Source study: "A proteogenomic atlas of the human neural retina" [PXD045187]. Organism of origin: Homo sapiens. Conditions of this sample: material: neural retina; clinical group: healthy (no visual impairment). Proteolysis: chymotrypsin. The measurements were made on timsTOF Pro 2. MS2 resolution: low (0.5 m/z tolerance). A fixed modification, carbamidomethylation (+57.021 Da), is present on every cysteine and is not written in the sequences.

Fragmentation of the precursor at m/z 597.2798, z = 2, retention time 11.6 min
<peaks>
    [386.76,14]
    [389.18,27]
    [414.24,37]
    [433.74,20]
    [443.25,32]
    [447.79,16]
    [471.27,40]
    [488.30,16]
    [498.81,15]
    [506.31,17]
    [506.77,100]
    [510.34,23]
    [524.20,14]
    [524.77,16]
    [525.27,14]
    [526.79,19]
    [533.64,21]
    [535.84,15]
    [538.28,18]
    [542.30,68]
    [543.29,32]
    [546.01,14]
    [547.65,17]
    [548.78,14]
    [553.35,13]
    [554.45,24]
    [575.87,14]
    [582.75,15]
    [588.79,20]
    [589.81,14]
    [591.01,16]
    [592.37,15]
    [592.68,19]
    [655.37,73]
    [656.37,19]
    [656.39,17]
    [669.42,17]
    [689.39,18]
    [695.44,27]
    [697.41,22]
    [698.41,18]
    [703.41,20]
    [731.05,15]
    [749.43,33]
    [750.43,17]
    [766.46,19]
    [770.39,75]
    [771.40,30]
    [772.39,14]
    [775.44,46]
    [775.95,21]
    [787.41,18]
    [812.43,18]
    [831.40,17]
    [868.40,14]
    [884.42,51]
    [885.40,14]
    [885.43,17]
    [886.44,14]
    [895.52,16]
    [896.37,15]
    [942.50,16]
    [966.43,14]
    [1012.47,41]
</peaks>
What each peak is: b3+ at 414.24; b4+ at 542.30; b5+ at 655.37; b6+ at 770.39; b7+ at 884.42; b8+ at 1012.47; b8++ at 506.77; b4+ 13C at 543.29; b5+ 13C at 656.37; b6+ 13C at 771.40; b7+ 13C at 885.40
Peptide: RQEQIDNQY
Assignment confidence: 99%
Formula: C49H76N16O19; Calculated monoisotopic mass: 1192.5473 Da; Matched intensity: 35%; Bond coverage: 6 of 8; From protein: Isoform 3 of Spectrin alpha chain, non-erythrocytic 1 (SPTAN1, Q13813-3); Location: 1045-1053; Species: Homo sapiens